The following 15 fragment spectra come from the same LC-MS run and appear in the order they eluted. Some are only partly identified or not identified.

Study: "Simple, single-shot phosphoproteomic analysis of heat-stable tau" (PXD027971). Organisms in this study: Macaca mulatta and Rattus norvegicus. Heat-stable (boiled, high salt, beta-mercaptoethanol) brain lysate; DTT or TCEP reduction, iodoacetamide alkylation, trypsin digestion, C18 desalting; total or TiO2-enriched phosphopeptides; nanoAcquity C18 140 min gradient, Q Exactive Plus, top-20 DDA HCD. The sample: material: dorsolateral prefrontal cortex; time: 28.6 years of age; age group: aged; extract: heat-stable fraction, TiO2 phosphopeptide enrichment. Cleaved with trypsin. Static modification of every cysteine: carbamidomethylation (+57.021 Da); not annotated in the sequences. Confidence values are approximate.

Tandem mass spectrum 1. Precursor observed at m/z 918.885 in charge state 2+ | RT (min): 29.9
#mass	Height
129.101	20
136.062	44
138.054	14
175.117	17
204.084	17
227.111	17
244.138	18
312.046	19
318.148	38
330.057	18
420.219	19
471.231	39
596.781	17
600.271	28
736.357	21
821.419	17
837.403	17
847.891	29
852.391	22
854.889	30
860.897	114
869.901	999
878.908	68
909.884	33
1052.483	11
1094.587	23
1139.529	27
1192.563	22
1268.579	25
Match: SRTGS(ph)ESSQTGTSATSGR
Conf.: 0.55
Next best: SRT(ph)GSESSQTGTSATSGR (confidence 0.30); other (confidence 0.15)
The doubt is over which residue is modified.
Identified fragments, assuming the first: {"175.117": "y1 +R", "420.219": "y4 +TSG", "736.357": "y8", "837.403": "y9 +T", "1052.483": "y11 +SQ", "1139.529": "y12 +S", "1268.579": "y13 +E", "244.138": "b2 +SR", "227.111": "b2-NH3", "471.231": "b5-H3PO4", "600.271": "b6-H3PO4", "869.901": "p-H3PO4 2+", "909.884": "p-H2O 2+"}

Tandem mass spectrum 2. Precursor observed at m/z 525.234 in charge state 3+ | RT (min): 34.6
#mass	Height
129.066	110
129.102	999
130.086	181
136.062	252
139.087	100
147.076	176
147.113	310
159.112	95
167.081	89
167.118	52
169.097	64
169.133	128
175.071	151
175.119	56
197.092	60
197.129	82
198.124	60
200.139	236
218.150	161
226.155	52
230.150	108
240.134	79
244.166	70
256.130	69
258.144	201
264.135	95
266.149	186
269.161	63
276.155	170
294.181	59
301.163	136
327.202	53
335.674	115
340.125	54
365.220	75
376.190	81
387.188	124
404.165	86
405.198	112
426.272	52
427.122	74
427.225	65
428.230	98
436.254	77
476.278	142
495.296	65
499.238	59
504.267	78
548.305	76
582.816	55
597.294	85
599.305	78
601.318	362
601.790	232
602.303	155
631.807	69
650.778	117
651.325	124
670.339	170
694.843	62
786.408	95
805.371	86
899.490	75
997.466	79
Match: SSVSSRQS(ph)DENVAK
Conf.: 0.50
Next best: SSVSS(ph)RQSDENVAK (confidence 0.20); SSVS(ph)SRQSDENVAK (confidence 0.20)
The doubt is over which residue is modified.
Identified fragments, assuming the first: {"147.113": "y1 +K", "218.150": "y2 +A", "159.112": "y3 2+ +V", "650.778": "y11 2+", "175.071": "b2 +SS", "129.102": "y1-H2O", "130.086": "y1-NH3", "200.139": "y2-H2O", "601.790": "y11-H3PO4 2+", "651.325": "y12-H3PO4 2+", "694.843": "y13-H3PO4 2+", "256.130": "b3-H2O", "147.076": "a2"}

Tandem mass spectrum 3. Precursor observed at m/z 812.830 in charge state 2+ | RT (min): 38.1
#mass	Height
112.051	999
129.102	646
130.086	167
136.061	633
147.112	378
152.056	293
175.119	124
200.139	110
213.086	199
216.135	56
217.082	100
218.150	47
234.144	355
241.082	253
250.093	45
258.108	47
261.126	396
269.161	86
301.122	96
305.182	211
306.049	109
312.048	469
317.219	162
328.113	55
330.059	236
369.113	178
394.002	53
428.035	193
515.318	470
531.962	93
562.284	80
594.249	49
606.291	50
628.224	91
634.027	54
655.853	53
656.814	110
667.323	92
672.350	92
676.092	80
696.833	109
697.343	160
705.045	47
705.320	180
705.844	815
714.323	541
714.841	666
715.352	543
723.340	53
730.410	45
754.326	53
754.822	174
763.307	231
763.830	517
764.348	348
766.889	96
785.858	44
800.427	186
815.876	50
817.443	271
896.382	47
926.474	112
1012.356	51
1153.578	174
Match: (ac)-S(ph)ESSS(ph)KSSQPLASK
Conf.: 0.35
Next best: (ac)-S(ph)ESS(ph)SKSSQPLASK (confidence 0.30); (ac)-SES(ph)S(ph)SKSSQPLASK (confidence 0.10); (ac)-SES(ph)SS(ph)KSSQPLASK (confidence 0.10); other (confidence 0.15)
The doubt is over which residue is modified.
Identified fragments, assuming the first: {"147.112": "y1 +K", "234.144": "y2 +S", "305.182": "y3 +A", "515.318": "y5 +PL", "730.410": "y7 +SQ", "817.443": "y8 +S", "129.102": "y1-H2O", "130.086": "y1-NH3", "216.135": "y2-H2O", "241.082": "b2-H3PO4", "328.113": "b3-H3PO4", "1012.356": "b9-H3PO4", "763.830": "p-H3PO4 2+"}

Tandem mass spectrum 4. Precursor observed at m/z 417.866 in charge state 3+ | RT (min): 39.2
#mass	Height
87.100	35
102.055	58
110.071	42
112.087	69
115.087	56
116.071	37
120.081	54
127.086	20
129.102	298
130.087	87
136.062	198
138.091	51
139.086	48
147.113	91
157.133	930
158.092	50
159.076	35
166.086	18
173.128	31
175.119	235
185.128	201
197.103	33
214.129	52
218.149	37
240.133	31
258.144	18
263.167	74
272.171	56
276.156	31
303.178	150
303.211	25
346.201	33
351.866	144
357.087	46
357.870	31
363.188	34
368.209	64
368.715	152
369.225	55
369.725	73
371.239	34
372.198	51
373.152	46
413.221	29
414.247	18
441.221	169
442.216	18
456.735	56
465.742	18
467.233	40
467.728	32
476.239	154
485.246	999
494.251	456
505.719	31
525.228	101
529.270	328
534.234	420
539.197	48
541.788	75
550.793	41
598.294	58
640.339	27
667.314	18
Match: ALGSARS(ph)PEGAR
Conf.: 0.98
Cleavages seen: 5 of 11; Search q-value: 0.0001; Protein's organism: Macaca mulatta
Identified fragments: {"175.119": "y1 +R", "303.178": "y3 +GA", "529.270": "y5 +PE", "505.719": "y9 2+", "534.234": "y10 2+ +G", "185.128": "b2 +AL", "158.092": "y1-NH3", "598.294": "y6-H3PO4", "413.221": "y8-H3PO4 2+", "456.735": "y9-H3PO4 2+", "485.246": "y10-H3PO4 2+", "525.228": "y10-H2O 2+", "541.788": "y11-H3PO4 2+", "157.133": "a2", "159.076": "internal-SA", "240.133": "internal-LGS-H2O", "258.144": "internal-LGS", "372.198": "internal-GSAR", "102.055": "immonium E", "112.087": "immonium R-NH3"}

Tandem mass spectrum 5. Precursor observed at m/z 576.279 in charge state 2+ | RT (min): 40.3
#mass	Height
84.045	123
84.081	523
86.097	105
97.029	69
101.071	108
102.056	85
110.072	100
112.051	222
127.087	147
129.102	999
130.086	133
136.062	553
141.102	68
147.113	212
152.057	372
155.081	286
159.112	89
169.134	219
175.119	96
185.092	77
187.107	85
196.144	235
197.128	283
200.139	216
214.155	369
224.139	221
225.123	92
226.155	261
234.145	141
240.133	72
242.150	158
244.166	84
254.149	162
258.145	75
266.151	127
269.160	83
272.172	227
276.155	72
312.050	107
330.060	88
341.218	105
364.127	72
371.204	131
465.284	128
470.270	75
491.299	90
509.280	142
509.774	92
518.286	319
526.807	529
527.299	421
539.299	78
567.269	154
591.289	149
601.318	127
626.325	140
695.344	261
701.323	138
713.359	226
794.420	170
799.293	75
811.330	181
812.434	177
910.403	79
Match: QLVSSS(ph)VHSK
Conf.: 0.75
Next best: QLVSS(ph)SVHSK (confidence 0.15)
The doubt is over which residue is modified.
Protein's organism: Macaca mulatta
Identified fragments, assuming the first: {"147.113": "y1 +K", "234.145": "y2 +S", "371.204": "y3 +H", "470.270": "y4 +V", "811.330": "y7 +SSS(ph)", "910.403": "y8 +V", "242.150": "b2 +QL", "341.218": "b3 +V", "129.102": "y1-H2O", "130.086": "y1-NH3", "539.299": "y5-H3PO4", "626.325": "y6-H3PO4", "713.359": "y7-H3PO4", "812.434": "y8-H3PO4", "224.139": "b2-H2O", "225.123": "b2-NH3", "101.071": "a1", "214.155": "a2", "567.269": "p-H2O 2+", "84.045": "immonium Q-NH3", "84.081": "immonium K-NH3", "86.097": "immonium L/I", "110.072": "immonium H"}

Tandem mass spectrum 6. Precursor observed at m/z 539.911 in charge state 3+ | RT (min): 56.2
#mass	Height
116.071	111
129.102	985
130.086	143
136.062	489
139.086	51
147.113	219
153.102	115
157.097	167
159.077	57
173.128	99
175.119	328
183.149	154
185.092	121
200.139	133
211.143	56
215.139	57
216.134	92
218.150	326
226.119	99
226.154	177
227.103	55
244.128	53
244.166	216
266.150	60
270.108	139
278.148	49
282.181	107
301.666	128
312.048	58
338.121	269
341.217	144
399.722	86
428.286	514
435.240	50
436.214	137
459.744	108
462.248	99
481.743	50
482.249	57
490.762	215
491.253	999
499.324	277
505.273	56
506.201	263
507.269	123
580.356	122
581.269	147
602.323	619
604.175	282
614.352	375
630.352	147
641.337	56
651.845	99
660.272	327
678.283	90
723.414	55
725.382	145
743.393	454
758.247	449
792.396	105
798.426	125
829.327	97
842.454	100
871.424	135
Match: ETSHS(ph)PGVEDAPIAK
Conf.: 0.60
Next best: ETS(ph)HSPGVEDAPIAK (confidence 0.25); ET(ph)SHSPGVEDAPIAK (confidence 0.15)
The doubt is over which residue is modified.
Identified fragments, assuming the first: {"147.113": "y1 +K", "218.150": "y2 +A", "428.286": "y4 +PI", "499.324": "y5 +A", "614.352": "y6 +D", "743.393": "y7 +E", "842.454": "y8 +V", "129.102": "y1-H2O", "130.086": "y1-NH3", "200.139": "y2-H2O", "725.382": "y7-H2O", "604.175": "b5-H2O", "678.283": "b7-H3PO4", "758.247": "b7-H2O", "282.181": "internal-API"}

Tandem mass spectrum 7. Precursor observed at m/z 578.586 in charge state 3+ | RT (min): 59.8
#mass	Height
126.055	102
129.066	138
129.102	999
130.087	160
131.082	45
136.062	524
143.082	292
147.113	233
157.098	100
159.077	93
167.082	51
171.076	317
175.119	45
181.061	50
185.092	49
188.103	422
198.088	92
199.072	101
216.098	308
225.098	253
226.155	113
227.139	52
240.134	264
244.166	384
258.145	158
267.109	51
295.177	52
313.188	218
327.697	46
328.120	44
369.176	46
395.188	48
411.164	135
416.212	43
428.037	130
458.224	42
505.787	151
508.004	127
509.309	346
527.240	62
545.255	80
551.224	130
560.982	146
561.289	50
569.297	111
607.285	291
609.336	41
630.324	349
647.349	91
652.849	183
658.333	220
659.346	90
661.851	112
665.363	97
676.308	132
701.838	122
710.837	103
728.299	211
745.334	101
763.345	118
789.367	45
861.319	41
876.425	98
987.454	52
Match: NTSAEKELSS(ph)PVS(ph)PK
Conf.: 0.85
Next best: NTSAEKELS(ph)SPVS(ph)PK (confidence 0.10)
The doubt is over which residue is modified.
Cleavages seen: 6 of 14
Identified fragments, assuming the first: {"147.113": "y1 +K", "244.166": "y2 +P", "411.164": "y3 +S(ph)", "607.285": "y5 +PV", "861.319": "y7 +SS(ph)", "216.098": "b2 +NT", "129.102": "y1-H2O", "130.087": "y1-NH3", "226.155": "y2-H2O", "227.139": "y2-NH3", "313.188": "y3-H3PO4", "157.098": "y3-H3PO4 2+", "509.309": "y5-H3PO4", "676.308": "y6-H3PO4", "763.345": "y7-H3PO4", "876.425": "y8-H3PO4", "710.837": "y13-H3PO4 2+", "198.088": "b2-H2O", "199.072": "b2-NH3", "745.334": "b14-H3PO4 2+", "188.103": "a2", "416.212": "internal-SAEK", "458.224": "internal-AEKE"}

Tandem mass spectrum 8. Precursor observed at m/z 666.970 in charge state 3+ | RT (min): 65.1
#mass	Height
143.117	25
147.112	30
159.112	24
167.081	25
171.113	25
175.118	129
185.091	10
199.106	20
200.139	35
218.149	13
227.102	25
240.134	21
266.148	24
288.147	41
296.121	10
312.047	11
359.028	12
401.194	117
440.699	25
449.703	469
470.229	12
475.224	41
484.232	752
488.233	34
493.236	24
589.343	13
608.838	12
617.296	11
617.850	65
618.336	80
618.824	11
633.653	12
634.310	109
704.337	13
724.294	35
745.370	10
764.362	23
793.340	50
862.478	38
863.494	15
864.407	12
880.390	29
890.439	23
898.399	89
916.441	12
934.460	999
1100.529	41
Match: AVVYRETDPS(ph)PEERDR
Conf.: 0.90
Cleavages seen: 7 of 15; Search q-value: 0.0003
Identified fragments: {"175.118": "y1 +R", "288.147": "y4 2+ +ERD", "704.337": "y5 +E", "401.194": "y6 2+ +P", "171.113": "b2 +AV", "589.343": "b5 +VYR", "934.460": "b8 +ETD", "484.232": "y8-H3PO4 2+", "916.441": "b8-H2O", "1100.529": "b10-H3PO4", "143.117": "a2", "634.310": "p-H3PO4 3+", "199.106": "internal-PE-CO", "227.102": "internal-PE"}

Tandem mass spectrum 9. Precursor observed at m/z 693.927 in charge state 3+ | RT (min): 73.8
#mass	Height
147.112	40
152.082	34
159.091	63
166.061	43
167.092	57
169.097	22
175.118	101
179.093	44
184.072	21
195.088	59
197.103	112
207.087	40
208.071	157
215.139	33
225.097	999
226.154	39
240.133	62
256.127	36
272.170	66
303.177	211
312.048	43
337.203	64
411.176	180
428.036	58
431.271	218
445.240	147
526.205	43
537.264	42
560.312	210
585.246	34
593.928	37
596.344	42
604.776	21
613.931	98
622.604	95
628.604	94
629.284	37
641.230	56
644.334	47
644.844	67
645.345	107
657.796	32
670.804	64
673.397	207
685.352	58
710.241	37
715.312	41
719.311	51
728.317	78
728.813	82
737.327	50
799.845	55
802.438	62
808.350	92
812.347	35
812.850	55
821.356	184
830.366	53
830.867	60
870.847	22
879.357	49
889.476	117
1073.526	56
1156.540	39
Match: SHWDDS(ph)TS(ph)DSELEKGAR
Conf.: 0.65
Next best: SHWDDST(ph)S(ph)DSELEKGAR (confidence 0.30)
The doubt is over which residue is modified.
Identified fragments, assuming the first: {"175.118": "y1 +R", "303.177": "y3 +GA", "431.271": "y4 +K", "560.312": "y5 +E", "673.397": "y6 +L", "337.203": "y6 2+", "802.438": "y7 +E", "889.476": "y8 +S", "445.240": "y8 2+", "225.097": "b2 +SH", "411.176": "b3 +W", "526.205": "b4 +D", "641.230": "b5 +D", "1073.526": "y10-H3PO4", "537.264": "y10-H3PO4 2+", "879.357": "y15-H3PO4 2+", "207.087": "b2-H2O", "197.103": "a2", "159.091": "immonium W"}

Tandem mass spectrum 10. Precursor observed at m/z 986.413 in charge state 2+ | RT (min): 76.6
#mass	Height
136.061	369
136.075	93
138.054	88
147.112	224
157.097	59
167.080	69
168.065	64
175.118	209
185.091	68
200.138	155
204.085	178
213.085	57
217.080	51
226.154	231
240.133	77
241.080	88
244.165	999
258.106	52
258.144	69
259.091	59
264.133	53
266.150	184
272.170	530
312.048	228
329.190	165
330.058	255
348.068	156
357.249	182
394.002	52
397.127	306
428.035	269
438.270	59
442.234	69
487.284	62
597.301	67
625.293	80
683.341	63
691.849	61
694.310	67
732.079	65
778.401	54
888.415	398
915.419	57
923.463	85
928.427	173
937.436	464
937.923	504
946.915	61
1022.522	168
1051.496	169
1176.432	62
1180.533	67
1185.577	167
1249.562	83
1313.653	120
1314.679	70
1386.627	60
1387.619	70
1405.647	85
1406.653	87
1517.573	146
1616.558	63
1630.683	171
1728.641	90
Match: VASETHS(ph)EGSEYEELPK
Conf.: 0.98
Cleavages seen: 8 of 16; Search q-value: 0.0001
Identified fragments: {"147.112": "y1 +K", "244.165": "y2 +P", "357.249": "y3 +L", "778.401": "y6 +YEE", "1051.496": "y9 +GSE", "1180.533": "y10 +E", "258.144": "b3 +VAS", "625.293": "b6 +ETH", "226.154": "y2-H2O", "1249.562": "y11-H3PO4", "240.133": "b3-H2O", "694.310": "b7-H3PO4", "1630.683": "b15-H3PO4", "597.301": "a6", "136.075": "immonium Y"}

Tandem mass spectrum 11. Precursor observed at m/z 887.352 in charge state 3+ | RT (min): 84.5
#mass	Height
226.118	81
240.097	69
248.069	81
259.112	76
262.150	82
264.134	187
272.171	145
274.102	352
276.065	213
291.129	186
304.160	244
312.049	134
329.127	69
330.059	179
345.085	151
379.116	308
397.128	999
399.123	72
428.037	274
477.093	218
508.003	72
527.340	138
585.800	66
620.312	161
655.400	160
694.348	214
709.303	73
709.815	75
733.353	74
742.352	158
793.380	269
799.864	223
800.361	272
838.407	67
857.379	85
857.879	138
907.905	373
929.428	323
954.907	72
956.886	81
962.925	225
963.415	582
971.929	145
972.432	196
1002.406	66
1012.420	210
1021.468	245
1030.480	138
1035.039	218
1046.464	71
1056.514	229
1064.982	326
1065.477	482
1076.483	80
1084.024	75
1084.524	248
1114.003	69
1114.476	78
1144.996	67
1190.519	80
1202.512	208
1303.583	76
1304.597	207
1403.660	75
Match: SADCSVQTDDEDS(ph)AEWEQPVRR
Conf.: 0.90
Cleavages seen: 5 of 21
Identified fragments: {"527.340": "y4", "655.400": "y5 +Q", "585.800": "y9 2+", "956.886": "y15 2+", "274.102": "b3 +SAD", "620.312": "y10-H3PO4 2+", "742.352": "y12-H3PO4 2+", "799.864": "y13-H3PO4 2+", "857.379": "y14-H3PO4 2+", "907.905": "y15-H3PO4 2+", "971.929": "y16-H3PO4 2+", "1021.468": "y17-H3PO4 2+", "1064.982": "y18-H3PO4 2+", "1144.996": "y19-H3PO4 2+", "1202.512": "y20-H3PO4 2+", "800.361": "y13-H3PO4 2+ 13C", "857.879": "y14-H3PO4 2+ 13C", "972.432": "y16-H3PO4 2+ 13C", "1065.477": "y18-H3PO4 2+ 13C"}

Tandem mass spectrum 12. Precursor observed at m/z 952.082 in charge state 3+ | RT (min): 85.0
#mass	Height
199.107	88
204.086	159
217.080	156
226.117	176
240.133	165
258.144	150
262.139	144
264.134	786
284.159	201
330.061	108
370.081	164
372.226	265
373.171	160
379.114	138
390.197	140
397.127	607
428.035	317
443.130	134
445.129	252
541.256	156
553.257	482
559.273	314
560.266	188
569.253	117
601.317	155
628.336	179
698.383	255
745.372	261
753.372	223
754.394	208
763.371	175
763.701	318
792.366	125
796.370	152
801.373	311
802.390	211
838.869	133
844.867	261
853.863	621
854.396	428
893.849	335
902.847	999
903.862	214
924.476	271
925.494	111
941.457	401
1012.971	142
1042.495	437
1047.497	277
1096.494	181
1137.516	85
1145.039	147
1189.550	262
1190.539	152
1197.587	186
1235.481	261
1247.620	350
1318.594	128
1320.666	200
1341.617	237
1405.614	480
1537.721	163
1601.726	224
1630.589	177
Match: SEKQSS(ph)PDQVSPVSEM(ox)TSTSLYQDK
Conf.: 0.85
Next best: SEKQSSPDQVS(ph)PVSEM(ox)TSTSLYQDK (confidence 0.10)
The doubt is over which residue is modified.
Cleavages seen: 12 of 24
Identified fragments, assuming the first: {"262.139": "y2 +DK", "390.197": "y3 +Q", "553.257": "y4 +Y", "753.372": "y6 +SL", "941.457": "y8 +ST", "1042.495": "y9 +T", "1189.550": "y10 +M(ox)", "1318.594": "y11 +E", "1405.614": "y12 +S", "1601.726": "y14 +PV", "801.373": "y14 2+", "217.080": "b2 +SE", "560.266": "b5 +KQS", "373.171": "y3-NH3", "1341.617": "y12-CH4SO", "792.366": "y14-H2O 2+", "1235.481": "b11-H2O", "284.159": "internal-VSP"}

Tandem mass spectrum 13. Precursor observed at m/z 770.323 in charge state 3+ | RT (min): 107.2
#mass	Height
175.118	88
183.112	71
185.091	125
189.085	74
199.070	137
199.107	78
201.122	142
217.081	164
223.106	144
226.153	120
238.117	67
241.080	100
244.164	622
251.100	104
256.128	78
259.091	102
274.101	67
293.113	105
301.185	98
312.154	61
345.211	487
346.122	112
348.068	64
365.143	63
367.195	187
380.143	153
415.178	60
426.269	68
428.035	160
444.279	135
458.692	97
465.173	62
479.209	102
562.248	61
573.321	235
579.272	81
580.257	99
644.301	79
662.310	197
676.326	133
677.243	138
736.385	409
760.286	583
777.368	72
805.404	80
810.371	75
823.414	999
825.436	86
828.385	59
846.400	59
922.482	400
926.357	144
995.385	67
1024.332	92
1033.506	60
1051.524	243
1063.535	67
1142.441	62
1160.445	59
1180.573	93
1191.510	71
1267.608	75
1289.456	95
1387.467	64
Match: SPLS(ph)PDT(ph)PSSEEVSYEVTPK
Conf.: 0.90
Next best: SPLS(ph)PDTPS(ph)SEEVSYEVTPK (confidence 0.05)
The doubt is over which residue is modified.
Cleavages seen: 12 of 19
Identified fragments, assuming the first: {"244.164": "y2 +PK", "345.211": "y3 +T", "444.279": "y4 +V", "573.321": "y5 +E", "736.385": "y6 +Y", "823.414": "y7 +S", "922.482": "y8 +V", "1051.524": "y9 +E", "1180.573": "y10 +E", "1267.608": "y11 +S", "185.091": "b2 +SP", "465.173": "b4 +LS(ph)", "1387.467": "b12", "226.153": "y2-H2O", "426.269": "y4-H2O", "805.404": "y7-H2O", "1033.506": "y9-H2O", "367.195": "b4-H3PO4", "579.272": "b6-H3PO4", "760.286": "b7-H3PO4", "1024.332": "b9-H2O", "1160.445": "b11-H3PO4", "183.112": "internal-VT-H2O", "189.085": "internal-SE-CO", "199.070": "internal-SE-H2O", "199.107": "internal-TP", "201.122": "internal-VT", "217.081": "internal-SE", "223.106": "internal-SY-CO", "241.080": "internal-EE-H2O", "251.100": "internal-SY", "259.091": "internal-EE", "293.113": "internal-YE", "346.122": "internal-SEE", "380.143": "internal-SYE", "479.209": "internal-EVSY"}

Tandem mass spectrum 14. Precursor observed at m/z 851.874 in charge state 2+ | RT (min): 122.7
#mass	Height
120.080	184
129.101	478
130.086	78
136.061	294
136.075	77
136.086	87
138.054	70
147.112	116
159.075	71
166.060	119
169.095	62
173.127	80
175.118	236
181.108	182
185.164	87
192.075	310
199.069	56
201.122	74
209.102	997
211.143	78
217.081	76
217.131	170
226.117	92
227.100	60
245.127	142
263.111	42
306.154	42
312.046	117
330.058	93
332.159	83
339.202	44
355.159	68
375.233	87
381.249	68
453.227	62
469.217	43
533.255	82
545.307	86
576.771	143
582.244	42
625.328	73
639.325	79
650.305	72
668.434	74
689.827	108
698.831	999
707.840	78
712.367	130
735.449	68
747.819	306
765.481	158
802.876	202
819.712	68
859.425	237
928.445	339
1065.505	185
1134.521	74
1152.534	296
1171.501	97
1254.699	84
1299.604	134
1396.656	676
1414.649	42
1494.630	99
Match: AHPFSHS(ph)FSSYSIR
Conf.: 0.99
Cleavages seen: 7 of 13
Identified fragments: {"175.118": "y1 +R", "375.233": "y3 +SI", "625.328": "y5 +SY", "859.425": "y7 +FS", "582.244": "y9 2+ +HS(ph)", "1494.630": "y12 +PFS", "747.819": "y12 2+", "209.102": "b2 +AH", "306.154": "b3 +P", "928.445": "y8-H3PO4", "1065.505": "y9-H3PO4", "533.255": "y9-H3PO4 2+", "1152.534": "y10-H3PO4", "576.771": "y10-H3PO4 2+", "1299.604": "y11-H3PO4", "650.305": "y11-H3PO4 2+", "1396.656": "y12-H3PO4", "698.831": "y12-H3PO4 2+", "181.108": "a2", "802.876": "p-H3PO4 2+", "173.127": "internal-SI-CO", "201.122": "internal-SI", "217.131": "internal-PF-CO", "245.127": "internal-PF", "332.159": "internal-PFS", "469.217": "internal-HPFS", "120.080": "immonium F", "136.075": "immonium Y"}

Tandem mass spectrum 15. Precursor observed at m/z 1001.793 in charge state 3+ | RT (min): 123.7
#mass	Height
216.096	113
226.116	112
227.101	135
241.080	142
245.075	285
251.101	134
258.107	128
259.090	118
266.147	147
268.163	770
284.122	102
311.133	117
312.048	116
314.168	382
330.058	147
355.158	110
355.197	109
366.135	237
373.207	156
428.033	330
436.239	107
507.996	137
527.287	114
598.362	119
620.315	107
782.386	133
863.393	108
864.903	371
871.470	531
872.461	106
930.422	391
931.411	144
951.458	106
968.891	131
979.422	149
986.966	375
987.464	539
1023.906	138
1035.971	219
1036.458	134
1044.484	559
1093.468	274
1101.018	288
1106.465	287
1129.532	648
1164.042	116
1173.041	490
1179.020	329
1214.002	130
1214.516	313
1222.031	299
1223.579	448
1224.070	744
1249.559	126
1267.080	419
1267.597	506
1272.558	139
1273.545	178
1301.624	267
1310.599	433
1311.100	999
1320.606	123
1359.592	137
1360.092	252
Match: ATLSSTSGLDLMSESGEGEIS(ph)PQREVSR
Conf.: 0.80
Next best: other (confidence 0.20)
Identified fragments: {"871.470": "y7", "436.239": "y7 2+", "979.422": "y17 2+", "1093.468": "y19 2+ +DL", "1222.031": "y22 2+ +SGL", "1272.558": "y23 2+ +T", "1359.592": "y25 2+ +SS", "373.207": "b4", "527.287": "y9-H3PO4 2+", "864.903": "y16-H3PO4 2+", "930.422": "y17-H3PO4 2+", "986.966": "y18-H3PO4 2+", "1044.484": "y19-H3PO4 2+", "1101.018": "y20-H3PO4 2+", "1129.532": "y21-H3PO4 2+", "1173.041": "y22-H3PO4 2+", "1223.579": "y23-H3PO4 2+", "1267.080": "y24-H3PO4 2+", "1310.599": "y25-H3PO4 2+", "268.163": "b3-H2O", "355.197": "b4-H2O", "226.116": "internal-PQ", "987.464": "y18-H3PO4 2+ 13C", "1311.100": "y25-H3PO4 2+ 13C", "1360.092": "y25 2+ 13C"}